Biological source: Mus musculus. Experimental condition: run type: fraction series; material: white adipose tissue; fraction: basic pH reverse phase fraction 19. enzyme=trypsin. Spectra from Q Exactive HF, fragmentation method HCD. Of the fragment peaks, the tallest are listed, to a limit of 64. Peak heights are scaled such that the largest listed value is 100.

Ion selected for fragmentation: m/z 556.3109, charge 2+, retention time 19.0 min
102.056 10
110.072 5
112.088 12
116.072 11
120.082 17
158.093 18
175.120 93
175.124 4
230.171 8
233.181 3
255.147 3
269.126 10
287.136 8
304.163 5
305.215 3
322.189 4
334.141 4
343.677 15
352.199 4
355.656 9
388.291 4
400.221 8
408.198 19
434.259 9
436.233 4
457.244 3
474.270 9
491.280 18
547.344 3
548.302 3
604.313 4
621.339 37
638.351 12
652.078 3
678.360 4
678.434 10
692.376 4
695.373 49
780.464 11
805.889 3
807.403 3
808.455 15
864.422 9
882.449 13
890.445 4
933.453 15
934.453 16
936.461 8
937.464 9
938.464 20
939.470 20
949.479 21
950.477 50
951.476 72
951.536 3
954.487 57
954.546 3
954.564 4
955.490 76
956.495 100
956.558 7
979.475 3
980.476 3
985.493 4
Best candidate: (tmtpro)-GEFGLER - fairly high
Modified residues: a TMTpro tag on the N-terminus | Chemical formula: C43[13C]7H79N11[15N]2O15 | Error: +7.0 ppm | Share of listed intensity explained: 34% | Bond coverage: 5 of 6 | Species: Mus musculus | Neutral mass: 1110.607 Da
Explained peaks:
ion	m/z
y1	175.120
y2	304.163
y4	474.270
y5	621.339
b2	491.280
b3	638.351
b4	695.373
b5	808.455
y1-NH3	158.093
y2-NH3	287.136
y3-NH3	400.221
y4-NH3	457.244
y5-NH3	604.313
a5	780.464
internal EFG	334.141
imm. E	102.056
imm. R-NH3	112.088
imm. F	120.082
whole tag	305.215